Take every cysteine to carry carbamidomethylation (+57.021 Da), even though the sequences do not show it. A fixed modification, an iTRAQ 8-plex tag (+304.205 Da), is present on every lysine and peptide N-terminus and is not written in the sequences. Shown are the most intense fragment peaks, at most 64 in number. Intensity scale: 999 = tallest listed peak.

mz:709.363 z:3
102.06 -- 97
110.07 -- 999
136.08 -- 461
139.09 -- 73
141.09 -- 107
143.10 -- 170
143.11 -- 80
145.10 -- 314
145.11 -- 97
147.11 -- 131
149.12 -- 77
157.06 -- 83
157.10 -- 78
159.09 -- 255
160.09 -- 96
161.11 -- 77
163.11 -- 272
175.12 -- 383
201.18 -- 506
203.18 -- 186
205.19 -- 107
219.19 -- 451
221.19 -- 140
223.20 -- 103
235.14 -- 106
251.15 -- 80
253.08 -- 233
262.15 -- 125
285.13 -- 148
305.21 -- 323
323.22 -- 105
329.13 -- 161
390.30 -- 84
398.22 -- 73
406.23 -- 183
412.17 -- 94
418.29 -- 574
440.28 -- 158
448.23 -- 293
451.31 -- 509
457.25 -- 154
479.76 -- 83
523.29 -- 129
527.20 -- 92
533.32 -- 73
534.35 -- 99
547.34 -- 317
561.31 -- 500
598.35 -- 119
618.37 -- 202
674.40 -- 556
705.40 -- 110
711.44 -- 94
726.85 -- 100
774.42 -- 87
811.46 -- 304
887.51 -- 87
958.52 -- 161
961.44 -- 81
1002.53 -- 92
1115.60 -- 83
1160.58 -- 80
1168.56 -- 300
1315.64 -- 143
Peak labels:
* 175.12 = y1
* 262.15 = y2
* 448.23 = y3
* 561.31 = y4
* 674.40 = y5
* 811.46 = y6
* 406.23 = y6++
* 958.52 = y7
* 479.76 = y7++
* 1160.58 = y9
* 418.29 = b1
* 547.34 = b2
* 618.37 = b3
* 705.40 = b4
* 1168.56 = b9
* 1315.64 = b10
* 726.85 = b11++
* 774.42 = b5-H2O
* 390.30 = a1
* 251.15 = HL internal
* 285.13 = FH internal
* 398.22 = FHL internal
* 102.06 = E immonium
* 110.07 = H immonium
* 159.09 = W immonium
Suggested sequence: LEASSSSSDFHLLWSR
Certainty: 50%
Close rivals: IEASSSSSDFHLLWSR 50%

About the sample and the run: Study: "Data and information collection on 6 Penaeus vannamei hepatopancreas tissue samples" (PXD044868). The sample material stems from Penaeus vannamei. Conditions of this sample: material: hepatopancreas; treatment: white spot syndrome virus infection; time: 12 h post infection. Proteins were digested with trypsin. Instrument | Q Exactive HF.